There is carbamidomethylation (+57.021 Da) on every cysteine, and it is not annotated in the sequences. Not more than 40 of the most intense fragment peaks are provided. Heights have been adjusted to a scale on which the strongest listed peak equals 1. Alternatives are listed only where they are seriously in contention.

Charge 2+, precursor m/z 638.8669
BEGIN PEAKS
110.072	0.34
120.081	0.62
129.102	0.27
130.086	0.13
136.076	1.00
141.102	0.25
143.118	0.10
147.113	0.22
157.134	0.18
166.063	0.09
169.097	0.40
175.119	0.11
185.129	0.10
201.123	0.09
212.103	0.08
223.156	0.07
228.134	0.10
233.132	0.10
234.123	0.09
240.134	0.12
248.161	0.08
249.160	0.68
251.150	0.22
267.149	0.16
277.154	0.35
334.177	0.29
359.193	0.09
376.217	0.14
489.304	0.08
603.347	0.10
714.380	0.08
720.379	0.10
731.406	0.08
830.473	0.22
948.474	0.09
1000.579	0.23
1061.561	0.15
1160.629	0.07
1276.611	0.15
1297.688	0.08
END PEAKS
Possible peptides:
- YLGIVQNLQTK (prob. 99%)
Modified residues: none
Elemental formula: C58H97N15O17
Share of listed intensity explained: 52%
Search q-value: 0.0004
Precursor neutral mass: 1275.719 Da
Identified fragments:
- 129.10: y1-H2O
- 130.09: y1-NH3
- 136.08: Imm-Y
- 147.11: y1
- 228.13: int VQ
- 248.16: y2
- 249.16: a2
- 277.15: b2
- 334.18: b3
- 359.19: y3-NH3
- 376.22: y3
- 489.30: y4
- 603.35: y5
- 714.38: y6-NH3
- 731.41: y6
- 830.47: y7
- 1000.58: y9

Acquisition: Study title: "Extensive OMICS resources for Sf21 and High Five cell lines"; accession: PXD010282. The study covers Spodoptera frugiperda and Trichoplusia ni. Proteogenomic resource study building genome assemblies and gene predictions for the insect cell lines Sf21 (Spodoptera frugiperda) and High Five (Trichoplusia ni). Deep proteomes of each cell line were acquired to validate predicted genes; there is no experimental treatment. Sample details: strain: Sf21; material: cells; extract: tryptic peptides, high pH reversed-phase prefractionated; method: MaxQuant Andromeda peak list, HCD FTMS. Proteins were subjected to digestion with trypsin. Fragments with a clear isotope pattern were recalculated as singly charged ions.